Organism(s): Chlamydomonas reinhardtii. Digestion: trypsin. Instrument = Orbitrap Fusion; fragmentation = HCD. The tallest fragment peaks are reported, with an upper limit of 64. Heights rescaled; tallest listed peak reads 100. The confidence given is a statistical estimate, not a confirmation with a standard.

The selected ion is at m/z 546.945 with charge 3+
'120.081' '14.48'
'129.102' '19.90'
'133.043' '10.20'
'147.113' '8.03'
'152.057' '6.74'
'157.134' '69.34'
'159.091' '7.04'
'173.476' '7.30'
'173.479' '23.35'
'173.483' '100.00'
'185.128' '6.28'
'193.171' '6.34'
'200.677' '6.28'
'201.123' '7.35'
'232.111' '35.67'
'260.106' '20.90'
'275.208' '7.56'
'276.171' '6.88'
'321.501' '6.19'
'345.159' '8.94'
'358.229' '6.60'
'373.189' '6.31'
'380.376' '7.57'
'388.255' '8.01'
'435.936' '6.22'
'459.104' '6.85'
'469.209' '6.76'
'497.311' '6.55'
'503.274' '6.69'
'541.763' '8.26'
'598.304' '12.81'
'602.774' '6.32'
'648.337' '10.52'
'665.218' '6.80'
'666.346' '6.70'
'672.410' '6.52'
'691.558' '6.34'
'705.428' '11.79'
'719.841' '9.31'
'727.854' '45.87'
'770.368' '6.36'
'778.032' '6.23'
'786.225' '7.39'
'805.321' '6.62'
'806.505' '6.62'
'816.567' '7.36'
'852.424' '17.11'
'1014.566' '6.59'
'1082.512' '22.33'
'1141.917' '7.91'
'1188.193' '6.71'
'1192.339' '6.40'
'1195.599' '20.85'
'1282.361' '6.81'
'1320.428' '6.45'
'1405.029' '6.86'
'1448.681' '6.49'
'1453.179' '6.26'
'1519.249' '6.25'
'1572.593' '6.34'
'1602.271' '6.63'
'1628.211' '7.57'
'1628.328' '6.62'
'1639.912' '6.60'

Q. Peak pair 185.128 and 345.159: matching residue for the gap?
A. The spacing of 160.031 matches cysteine (C) with carbamidomethylation, whose residue mass is 160.031.

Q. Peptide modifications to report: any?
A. Yes, the peptide has carbamidomethylation on C3.

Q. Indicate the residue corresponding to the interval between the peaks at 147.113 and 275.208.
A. Gap 128.095: lysine (K), residue mass 128.095.

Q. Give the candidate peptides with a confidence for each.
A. AIC[+57.0215]VLTEWDEFKK
Probability correct: 99%

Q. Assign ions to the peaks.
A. 147.113: y1, 275.208: y2, 666.346: y5, 852.424: y6, 1082.512: y8, 541.763: y8²⁺, 1195.599: y9, 598.304: y9²⁺, 727.854: y11²⁺, 185.128: b2, 345.159: b3, 129.102: y1-H2O, 648.337: y5-H2O, 157.134: a2, 373.189: internal-IC[+57.0215]V, 120.081: F immonium, 133.043: C(cam) immonium, 159.091: W immonium